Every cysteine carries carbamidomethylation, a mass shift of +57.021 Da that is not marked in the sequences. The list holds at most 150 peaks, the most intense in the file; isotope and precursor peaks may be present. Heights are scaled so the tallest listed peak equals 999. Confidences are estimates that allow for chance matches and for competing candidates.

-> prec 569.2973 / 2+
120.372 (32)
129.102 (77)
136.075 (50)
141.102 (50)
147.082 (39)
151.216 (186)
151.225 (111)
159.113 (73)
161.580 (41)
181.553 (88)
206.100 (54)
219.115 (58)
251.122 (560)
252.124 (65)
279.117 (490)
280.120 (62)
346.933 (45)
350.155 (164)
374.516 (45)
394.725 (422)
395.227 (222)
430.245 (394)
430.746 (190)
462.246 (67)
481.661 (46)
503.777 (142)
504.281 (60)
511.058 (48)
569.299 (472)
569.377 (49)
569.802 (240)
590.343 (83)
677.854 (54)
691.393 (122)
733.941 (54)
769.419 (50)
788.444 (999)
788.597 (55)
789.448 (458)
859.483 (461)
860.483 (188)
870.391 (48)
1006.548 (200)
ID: MFAPTKTWR 99%
PTMs: none; Matched intensity: 83%; Bonds covered: 6 of 8; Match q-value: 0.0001; Residues the ladder does not order: T7-R9
Fragment matches: 462.246 [y3+], 590.343 [y4+], 691.393 [y5+], 788.444 [y6+], 394.725 [y6++], 859.483 [y7+], 430.245 [y7++], 1006.548 [y8+], 503.777 [y8++], 279.117 [b2+], 350.155 [b3+], 251.122 [a2+], 569.299 [parent++], 219.115 [internal-FA], 252.124 [a2+ M+1], 280.120 [b2+ M+1], 395.227 [y6++ M+1], 430.746 [y7++ M+1], 504.281 [y8++ M+1], 569.802 [parent++ M+1], 789.448 [y6+ M+1], 860.483 [y7+ M+1]

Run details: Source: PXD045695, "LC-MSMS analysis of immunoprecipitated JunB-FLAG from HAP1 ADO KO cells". The sample was taken from Homo sapiens. Conditions of this sample: strain: HAP1; material: cells; genotype: ADO knockout, transfected with JUNB-FLAG plasmid; health: chronic myelogenous leukemia derived cell line; treatment: non-targeting control siRNA; dose: 25 nM siRNA; medium: IMDM; extract: JUNB-FLAG immunoprecipitation (Flag-Trap), Arg-C digest. Fragment spectra were generated by HCD and measured on Orbitrap Eclipse.